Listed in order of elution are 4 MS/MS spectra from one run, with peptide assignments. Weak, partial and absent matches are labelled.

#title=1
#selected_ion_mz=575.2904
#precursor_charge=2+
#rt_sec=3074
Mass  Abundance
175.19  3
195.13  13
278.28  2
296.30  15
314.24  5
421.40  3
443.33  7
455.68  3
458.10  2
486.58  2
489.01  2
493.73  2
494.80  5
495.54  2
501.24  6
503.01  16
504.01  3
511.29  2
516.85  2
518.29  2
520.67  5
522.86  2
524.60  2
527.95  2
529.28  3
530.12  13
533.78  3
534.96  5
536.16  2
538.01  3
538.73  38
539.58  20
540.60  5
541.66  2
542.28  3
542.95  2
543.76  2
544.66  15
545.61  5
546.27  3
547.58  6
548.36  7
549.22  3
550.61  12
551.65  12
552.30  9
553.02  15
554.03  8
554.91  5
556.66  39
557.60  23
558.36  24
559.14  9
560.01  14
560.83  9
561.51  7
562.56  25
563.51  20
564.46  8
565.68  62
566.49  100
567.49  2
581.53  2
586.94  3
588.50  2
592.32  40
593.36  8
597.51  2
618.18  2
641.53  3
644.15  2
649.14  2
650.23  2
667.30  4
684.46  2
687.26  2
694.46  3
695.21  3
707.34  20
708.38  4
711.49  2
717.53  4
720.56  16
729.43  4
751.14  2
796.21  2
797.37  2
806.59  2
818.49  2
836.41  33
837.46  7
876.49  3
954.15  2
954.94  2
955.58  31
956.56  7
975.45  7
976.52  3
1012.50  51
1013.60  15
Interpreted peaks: -
Matches: no peptide assigned

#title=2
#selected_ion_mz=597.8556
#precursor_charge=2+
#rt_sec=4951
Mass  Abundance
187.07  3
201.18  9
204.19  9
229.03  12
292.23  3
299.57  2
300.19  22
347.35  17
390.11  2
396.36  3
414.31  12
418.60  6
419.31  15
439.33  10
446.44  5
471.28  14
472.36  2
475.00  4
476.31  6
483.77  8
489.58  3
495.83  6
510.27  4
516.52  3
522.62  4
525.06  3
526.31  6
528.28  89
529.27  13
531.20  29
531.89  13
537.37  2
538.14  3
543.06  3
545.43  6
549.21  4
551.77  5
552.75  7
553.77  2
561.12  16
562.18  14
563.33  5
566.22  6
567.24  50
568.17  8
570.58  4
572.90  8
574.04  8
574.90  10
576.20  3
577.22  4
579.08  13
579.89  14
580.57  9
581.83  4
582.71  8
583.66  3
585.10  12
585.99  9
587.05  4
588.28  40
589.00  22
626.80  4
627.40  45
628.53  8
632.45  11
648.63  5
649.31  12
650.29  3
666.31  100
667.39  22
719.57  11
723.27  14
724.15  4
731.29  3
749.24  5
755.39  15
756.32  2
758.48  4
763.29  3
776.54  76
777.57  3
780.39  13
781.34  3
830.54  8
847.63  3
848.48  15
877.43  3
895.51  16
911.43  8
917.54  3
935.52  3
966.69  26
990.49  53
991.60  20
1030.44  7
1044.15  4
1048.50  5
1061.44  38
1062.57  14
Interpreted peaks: -
Matches: no confident match

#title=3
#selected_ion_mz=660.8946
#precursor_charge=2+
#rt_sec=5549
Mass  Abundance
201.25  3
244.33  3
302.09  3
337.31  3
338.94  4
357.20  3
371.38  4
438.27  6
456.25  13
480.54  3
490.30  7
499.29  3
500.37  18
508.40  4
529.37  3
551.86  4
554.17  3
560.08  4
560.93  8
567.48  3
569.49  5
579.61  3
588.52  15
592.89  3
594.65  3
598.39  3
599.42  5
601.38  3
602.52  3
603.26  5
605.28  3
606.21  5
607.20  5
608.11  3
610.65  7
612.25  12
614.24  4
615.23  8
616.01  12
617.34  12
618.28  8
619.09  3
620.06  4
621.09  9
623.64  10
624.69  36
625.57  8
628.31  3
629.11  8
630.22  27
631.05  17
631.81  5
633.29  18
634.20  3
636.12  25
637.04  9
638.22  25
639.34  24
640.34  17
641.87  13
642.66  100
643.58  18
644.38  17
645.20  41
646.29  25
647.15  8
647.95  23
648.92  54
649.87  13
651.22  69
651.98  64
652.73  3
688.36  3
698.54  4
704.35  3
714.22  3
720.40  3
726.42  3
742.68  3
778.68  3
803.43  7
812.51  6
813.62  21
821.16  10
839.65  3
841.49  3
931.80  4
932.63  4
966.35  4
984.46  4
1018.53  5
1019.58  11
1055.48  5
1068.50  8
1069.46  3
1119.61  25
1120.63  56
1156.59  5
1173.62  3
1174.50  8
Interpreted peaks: -
Matches: none found

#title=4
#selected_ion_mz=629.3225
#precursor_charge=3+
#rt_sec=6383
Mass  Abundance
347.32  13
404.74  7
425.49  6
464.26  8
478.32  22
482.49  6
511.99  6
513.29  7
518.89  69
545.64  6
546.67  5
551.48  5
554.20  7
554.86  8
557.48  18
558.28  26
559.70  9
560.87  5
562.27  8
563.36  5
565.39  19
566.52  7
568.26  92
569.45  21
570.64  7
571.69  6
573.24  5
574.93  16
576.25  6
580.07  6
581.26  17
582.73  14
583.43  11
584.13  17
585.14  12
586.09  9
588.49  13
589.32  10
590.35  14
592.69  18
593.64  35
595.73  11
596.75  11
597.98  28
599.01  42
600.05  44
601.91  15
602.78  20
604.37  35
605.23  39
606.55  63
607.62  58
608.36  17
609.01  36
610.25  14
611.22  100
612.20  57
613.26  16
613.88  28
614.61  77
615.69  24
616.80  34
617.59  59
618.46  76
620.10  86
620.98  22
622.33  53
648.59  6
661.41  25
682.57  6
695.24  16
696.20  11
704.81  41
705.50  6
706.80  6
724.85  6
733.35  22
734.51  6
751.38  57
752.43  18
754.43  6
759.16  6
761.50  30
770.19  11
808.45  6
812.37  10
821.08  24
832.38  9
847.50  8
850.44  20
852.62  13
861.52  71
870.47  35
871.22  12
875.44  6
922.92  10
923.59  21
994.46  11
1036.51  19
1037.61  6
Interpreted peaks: y3 +TVK 347.32, y4 +M 478.32, y5 +S 565.39, y6 +G 622.33, y7 +E 751.38, y8 +V 850.44, y9++ +L 482.49, b6 695.24, b7 +L 808.45, b7++ 404.74, b8 +D 923.59, b9 +L 1036.51, b9++ 518.89, b10++ +V 568.26, b12++ +EG 661.41, b13++ +S 704.81, b15++ +MT 821.08, b16++ +V 870.47, y7-H2O 733.35, y14++ or b14-H2O++ 761.50, y5 13C 566.52, y7-H2O 13C 734.51, y7 13C 752.43, b9 13C 1037.61
Matches: {"HNIAC(+57.02)VLDLVEGSMTVK": 0.99}
Modified residues: carbamidomethylation on C5
Precursor mass error: +1.0 ppm
Intensity explained: 28%
Bonds covered: 11 of 16
Protein: KRR1 small subunit processome component (KRR1, P25586)
Taxon: Saccharomyces cerevisiae

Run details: Species: Saccharomyces cerevisiae. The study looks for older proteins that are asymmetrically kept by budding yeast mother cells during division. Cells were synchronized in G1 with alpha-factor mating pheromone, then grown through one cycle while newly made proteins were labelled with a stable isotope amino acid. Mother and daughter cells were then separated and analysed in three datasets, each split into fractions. Sample conditions: material: daughter cells; treatment: alpha-factor synchronization; time: one cell cycle after G1 release; fraction: fraction 7. Proteins were cut into peptides with trypsin. The peptides were measured on LTQ Orbitrap. The fragment scans are low resolution (about ±0.5 m/z).